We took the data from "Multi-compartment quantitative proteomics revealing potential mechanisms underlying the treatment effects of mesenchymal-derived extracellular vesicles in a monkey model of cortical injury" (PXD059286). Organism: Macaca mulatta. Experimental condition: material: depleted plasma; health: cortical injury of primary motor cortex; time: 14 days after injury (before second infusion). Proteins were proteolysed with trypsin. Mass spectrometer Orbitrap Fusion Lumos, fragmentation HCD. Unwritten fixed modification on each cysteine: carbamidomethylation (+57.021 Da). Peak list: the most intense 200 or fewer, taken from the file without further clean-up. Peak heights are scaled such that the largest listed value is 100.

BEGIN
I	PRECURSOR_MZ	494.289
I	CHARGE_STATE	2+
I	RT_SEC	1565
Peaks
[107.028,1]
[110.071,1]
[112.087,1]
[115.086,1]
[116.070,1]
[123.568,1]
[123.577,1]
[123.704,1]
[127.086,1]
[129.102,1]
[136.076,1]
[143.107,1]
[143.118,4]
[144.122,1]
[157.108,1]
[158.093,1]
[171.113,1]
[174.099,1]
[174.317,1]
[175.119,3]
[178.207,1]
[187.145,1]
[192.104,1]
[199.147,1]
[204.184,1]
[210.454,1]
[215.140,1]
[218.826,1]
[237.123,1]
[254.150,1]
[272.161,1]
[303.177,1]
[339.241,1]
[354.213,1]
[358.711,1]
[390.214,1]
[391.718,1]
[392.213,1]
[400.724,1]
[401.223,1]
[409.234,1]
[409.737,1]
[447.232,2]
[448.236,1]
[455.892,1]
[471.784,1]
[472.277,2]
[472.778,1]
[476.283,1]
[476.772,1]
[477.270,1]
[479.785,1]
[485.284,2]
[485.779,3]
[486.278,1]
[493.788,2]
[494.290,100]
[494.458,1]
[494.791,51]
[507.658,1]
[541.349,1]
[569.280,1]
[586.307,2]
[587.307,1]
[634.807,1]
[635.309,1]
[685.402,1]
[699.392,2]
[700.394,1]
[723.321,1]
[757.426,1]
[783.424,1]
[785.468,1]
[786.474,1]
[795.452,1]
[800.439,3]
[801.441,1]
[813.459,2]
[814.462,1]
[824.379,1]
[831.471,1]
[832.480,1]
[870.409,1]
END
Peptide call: GLTLRGSQR
Reliability: near certain
Calculated mass: 986.5621 Da
Assignments: 175.119 y1, 303.177 y2, 390.214 y3, 447.232 y4, 358.711 y6 2+, 409.234 y7 2+, 171.113 b2, 272.161 b3, 541.349 b5, 685.402 b7, 813.459 b8, 157.108 y1-H2O, 158.093 y1-NH3, 586.307 y5-NH3, 699.392 y6-NH3, 800.439 y7-NH3, 400.724 y7-NH3 2+, 254.150 b3-H2O, 795.452 b8-H2O, 143.118 a2, 785.468 a8, 485.284 precursor-H2O 2+, 485.779 precursor-NH3 2+, 494.290 precursor 2+, 187.145 int(LT-CO), 215.140 int(LT), 112.087 R-NH3 immonium, 144.122 a2 iso1, 401.223 y7-NH3 2+ iso1, 409.737 y7 2+ iso1, 448.236 y4 iso1, 486.278 precursor-NH3 2+ iso1, 494.791 precursor 2+ iso1, 587.307 y5-NH3 iso1, 700.394 y6-NH3 iso1, 786.474 a8 iso1, 801.441 y7-NH3 iso1, 814.462 b8 iso1